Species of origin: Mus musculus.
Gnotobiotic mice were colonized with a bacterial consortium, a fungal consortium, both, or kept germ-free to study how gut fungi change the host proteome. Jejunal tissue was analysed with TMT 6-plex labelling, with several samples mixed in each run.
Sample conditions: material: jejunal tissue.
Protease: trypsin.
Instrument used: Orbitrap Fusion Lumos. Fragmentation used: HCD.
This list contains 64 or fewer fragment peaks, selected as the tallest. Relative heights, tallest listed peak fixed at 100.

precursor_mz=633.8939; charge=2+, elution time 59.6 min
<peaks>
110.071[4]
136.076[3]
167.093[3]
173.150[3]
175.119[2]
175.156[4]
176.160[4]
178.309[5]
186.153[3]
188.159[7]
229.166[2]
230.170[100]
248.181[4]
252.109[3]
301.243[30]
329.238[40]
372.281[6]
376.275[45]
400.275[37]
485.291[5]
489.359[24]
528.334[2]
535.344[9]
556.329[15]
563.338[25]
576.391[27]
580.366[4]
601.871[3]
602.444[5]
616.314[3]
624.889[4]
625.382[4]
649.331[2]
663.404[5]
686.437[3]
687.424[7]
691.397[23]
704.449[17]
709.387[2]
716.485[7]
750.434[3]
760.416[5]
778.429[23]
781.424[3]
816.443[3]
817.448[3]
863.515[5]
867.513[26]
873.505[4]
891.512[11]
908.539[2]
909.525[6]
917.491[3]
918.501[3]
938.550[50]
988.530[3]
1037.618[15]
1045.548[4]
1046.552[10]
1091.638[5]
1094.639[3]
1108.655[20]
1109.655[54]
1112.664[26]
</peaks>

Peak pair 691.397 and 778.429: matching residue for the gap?
gap=87.032; residue=serine (S); residue mass=87.032

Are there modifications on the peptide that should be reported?
Yes. Modification entry: a TMT 6/10/11-plex tag on the N-terminus and a TMT 6/10/11-plex tag on K7.

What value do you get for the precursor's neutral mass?
1265.773 Da, from (m/z − 1.00728) × 2.

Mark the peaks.
230.170 (whole tag), 938.550 (y6), 376.275 (y1), 329.238 (b1), 400.275 (b2), 301.243 (a1), 576.391 (y3), 867.513 (y5), 563.338 (b3), 489.359 (y2), 691.397 (b4), 778.429 (b5), 704.449 (y4), 891.512 (b6), 535.344 (a3), 687.424 (y4-NH3), 372.281 (a2), 663.404 (a4), 863.515 (a6), 760.416 (b5-H2O), 625.382 (precursor-NH3^2), 873.505 (b6-H2O), 624.889 (precursor-H2O^2), 686.437 (y4-H2O), 750.434 (a5), 136.076 (imm(Y))

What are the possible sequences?
#1 [TMT6plex]-VAYQSLK[TMT6plex] | 99%